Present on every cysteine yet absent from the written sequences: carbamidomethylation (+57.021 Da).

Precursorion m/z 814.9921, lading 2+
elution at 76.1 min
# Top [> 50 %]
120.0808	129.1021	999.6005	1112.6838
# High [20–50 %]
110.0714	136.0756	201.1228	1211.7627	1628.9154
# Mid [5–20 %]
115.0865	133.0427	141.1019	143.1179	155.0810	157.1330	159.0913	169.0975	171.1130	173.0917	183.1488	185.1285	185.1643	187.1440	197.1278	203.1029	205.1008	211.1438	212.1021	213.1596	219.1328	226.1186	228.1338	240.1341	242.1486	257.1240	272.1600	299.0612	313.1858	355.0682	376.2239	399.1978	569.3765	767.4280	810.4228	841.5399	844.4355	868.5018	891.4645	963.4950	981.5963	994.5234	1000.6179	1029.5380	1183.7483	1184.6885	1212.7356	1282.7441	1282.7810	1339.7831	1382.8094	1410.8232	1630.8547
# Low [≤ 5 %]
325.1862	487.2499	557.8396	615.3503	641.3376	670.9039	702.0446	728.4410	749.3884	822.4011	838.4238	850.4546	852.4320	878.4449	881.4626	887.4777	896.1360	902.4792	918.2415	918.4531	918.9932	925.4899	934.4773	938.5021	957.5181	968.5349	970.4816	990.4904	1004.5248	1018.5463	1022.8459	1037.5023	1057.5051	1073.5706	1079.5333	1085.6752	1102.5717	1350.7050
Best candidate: MIRTLLLSALVAGALS
Confidence: 0.90
Elemental formula: C73H133N19O20S | Precursor error: +0.1 ppm | Intensity explained: 26% | Protein's organism: Mus musculus | Observed mass: 1627.970 Da | Residues the ladder does not order: M1-L6, S8-A9, G13-A14, L15-S16
Ion assignments: 219.1328 y2, 728.4410 b6, 841.5399 b7, 999.6005 b9, 1112.6838 b10, 1211.7627 b11, 1282.7810 b12, 1410.8232 b14, 201.1228 y2-H2O, 272.1600 y3-H2O, 981.5963 b9-H2O, 1183.7483 a11, 228.1338 VAG internal, 242.1486 GAL internal, 313.1858 AGAL internal

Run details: Derived from Mus musculus. Sample conditions: extract: 80% acetonitrile supernatant, HLB solid phase extraction, reduced and alkylated peptides. Note that the peptides were measured with no protease digestion. The data come from Q Exactive.